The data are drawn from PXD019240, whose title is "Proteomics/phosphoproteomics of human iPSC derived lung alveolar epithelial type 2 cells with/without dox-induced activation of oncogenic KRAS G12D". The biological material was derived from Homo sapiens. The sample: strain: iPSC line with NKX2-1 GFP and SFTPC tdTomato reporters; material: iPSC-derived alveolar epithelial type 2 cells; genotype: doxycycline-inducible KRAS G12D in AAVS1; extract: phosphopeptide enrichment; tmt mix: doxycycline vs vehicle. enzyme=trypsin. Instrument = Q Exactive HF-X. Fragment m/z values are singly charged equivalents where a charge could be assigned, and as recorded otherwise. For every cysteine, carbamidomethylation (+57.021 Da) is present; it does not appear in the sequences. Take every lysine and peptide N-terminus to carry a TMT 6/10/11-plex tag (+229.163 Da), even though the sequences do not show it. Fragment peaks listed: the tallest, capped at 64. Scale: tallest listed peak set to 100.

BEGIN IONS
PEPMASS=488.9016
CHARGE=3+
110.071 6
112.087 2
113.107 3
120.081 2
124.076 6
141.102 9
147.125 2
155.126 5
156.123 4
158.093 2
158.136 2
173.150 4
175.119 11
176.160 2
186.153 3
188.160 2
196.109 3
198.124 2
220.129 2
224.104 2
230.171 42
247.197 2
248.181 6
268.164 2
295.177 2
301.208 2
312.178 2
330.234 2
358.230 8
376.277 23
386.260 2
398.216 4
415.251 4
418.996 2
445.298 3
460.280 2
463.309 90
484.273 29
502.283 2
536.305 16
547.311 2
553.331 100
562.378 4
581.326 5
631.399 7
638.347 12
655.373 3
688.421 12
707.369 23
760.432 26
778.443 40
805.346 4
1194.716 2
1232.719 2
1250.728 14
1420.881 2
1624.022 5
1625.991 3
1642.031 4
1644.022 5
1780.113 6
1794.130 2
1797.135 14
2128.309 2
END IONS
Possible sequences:
1. QGS(ph)PGS(ph)VSK (0.99)
Mods: phosphorylation on S3 and phosphorylation on S6 | Chemical formula: C50[13C]8H101N13[15N]2O24P2 | Calculated monoisotopic mass: 1463.6828 Da | Intensity explained: 40% | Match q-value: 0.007 | Taxon: Homo sapiens | Measured neutral mass: 1463.683 Da | Residues whose order the peaks leave open: S3-S6
Ion assignments: y2 = 463.309 | intact tag = 230.171 | b3-98 = 484.273 | y1 = 376.277 | b5-98 = 638.347 | y5-98 = 688.421 | b1 = 358.230 | y4-98 = 631.399 | b4-98 = 581.326 | b6-98 = 805.346 | y3 = 562.378 | b2 = 415.251 | y2-18 = 445.298 | a1 = 330.234